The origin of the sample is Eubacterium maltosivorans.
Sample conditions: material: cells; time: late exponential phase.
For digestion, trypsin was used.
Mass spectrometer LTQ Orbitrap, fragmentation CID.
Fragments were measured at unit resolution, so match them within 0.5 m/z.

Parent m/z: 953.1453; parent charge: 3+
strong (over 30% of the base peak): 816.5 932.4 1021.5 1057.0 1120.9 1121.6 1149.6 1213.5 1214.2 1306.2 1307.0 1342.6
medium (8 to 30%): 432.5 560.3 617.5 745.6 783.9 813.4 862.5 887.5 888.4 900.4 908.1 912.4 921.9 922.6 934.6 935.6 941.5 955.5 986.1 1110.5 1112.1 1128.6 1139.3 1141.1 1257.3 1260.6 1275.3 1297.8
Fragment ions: y4 at 432.5, y5 at 560.3, y6 at 617.5, y7 at 745.6, y8 at 816.5, y9 at 887.5, y11 at 1128.6, b17 2+ at 921.9, b18 2+ at 986.1, b19 2+ at 1021.5, b20 2+ at 1057.0, b21 2+ at 1120.9, b22 2+ at 1149.6, b23 2+ at 1213.5, b24 2+ at 1257.3, b26 2+ at 1342.6, b21-H2O 2+ at 1112.1, b25-H2O 2+ at 1297.8
Assignment: AGVKPEDVDEVLM(ox)GC(pam)VLQAAQGQSVAR
Est. probability: 90%
PTMs: oxidation on M13 and propionamide on C15 | Elemental formula: C119H201N35O42S2 | Matched intensity: 54% | Bond coverage: 10 of 26 | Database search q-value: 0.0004 | Source protein: Acetyl-CoA acetyltransferase (CPZ25_015195, A0A4V1GMA6) | Location: 42-68 | Order not shown by the fragments: A1-V16, V25-A26